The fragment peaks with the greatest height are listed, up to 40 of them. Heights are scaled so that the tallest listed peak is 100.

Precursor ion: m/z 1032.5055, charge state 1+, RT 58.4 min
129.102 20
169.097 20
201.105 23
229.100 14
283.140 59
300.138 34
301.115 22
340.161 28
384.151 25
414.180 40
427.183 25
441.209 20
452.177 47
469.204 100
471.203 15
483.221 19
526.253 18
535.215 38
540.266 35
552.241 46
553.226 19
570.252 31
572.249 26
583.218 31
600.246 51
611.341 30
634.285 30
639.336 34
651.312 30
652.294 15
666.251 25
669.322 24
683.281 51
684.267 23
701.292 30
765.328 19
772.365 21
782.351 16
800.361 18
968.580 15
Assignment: MPANGETVTL (99%)
Modified residues: none | Bonds covered: 7 of 9 | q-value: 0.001 | Source protein: Integrator complex subunit 11 (INTS11, Q5TA45) | Taxon: Homo sapiens
Annotated peaks: 469.204 int PANGE | 283.140 int PAN | 683.281 b7-H2O | 600.246 b6 | 414.180 b4 | 300.138 b3 | 570.252 int PANGET | 583.218 b6-NH3 | 701.292 b7 | 340.161 int PANG | 572.249 a6 | 684.267 b7-NH3 | 201.105 a2 | 301.115 int NGE | 772.365 a8 | 800.361 b8 | 782.351 b8-H2O | 471.203 b5 | 229.100 b2

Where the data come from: In terms of species, the sample is from Homo sapiens. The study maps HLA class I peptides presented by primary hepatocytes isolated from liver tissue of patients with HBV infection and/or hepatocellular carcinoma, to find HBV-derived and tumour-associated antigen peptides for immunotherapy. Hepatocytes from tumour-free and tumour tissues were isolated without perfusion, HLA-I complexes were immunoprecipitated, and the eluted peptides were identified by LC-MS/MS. No protease was used to prepare these peptides. Peptides were fragmented with HCD and the spectra were recorded on Orbitrap Fusion Lumos.